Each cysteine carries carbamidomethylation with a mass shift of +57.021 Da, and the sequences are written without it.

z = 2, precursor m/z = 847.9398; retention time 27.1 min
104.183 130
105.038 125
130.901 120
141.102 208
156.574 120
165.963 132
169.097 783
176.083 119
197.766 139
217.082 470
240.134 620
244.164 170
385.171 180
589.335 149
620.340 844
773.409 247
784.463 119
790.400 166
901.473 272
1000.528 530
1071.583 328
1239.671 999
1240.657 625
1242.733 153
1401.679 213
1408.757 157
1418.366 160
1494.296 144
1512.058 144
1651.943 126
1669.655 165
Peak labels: y2 (244.164); y7 (773.409); y8 (901.473); y9 (1000.528); y10 (1071.583); y12 (1239.671); y12 2+ (620.340); b2 (217.082); b4 (385.171); int. AP-CO (141.102); int. AP (169.097); int. APA (240.134)
Interpretation: SEAPAPAAVQTTQQAPK [99%]
Mods: none; Elemental formula: C72H119N21O26; Precursor error: +0.9 ppm; Share of listed intensity explained: 64%; Protein match: Dihydrolipoamide acetyltransferase component of pyruvate dehydrogenase complex (PV946_02055, A0AAP4DGT3); Precursor neutral mass: 1693.865 Da

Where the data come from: Organism of origin: Bacillus amyloliquefaciens. Shotgun proteomic profiling of the secreted proteins of the biocontrol strain Bacillus amyloliquefaciens Ba168 to identify antimicrobial proteins active against apple blue mold (Penicillium expansum). A single culture supernatant protein sample was analysed; no comparative groups. Culture supernatant proteins precipitated with ammonium sulfate, FASP digestion with trypsin, C18 desalting; nanoLC-MS/MS on C18 (60 min gradient) with Q Exactive, positive mode, data-dependent top10 HCD. Sample conditions: strain: Ba168 (CGMCC 6462); material: culture supernatant proteins; medium: inorganic nitrogen medium (glucose, ammonium sulfate); time: 72 h; extract: ammonium sulfate precipitate, tryptic digest. The enzyme used for digestion was trypsin. Instrument for these spectra: Q Exactive.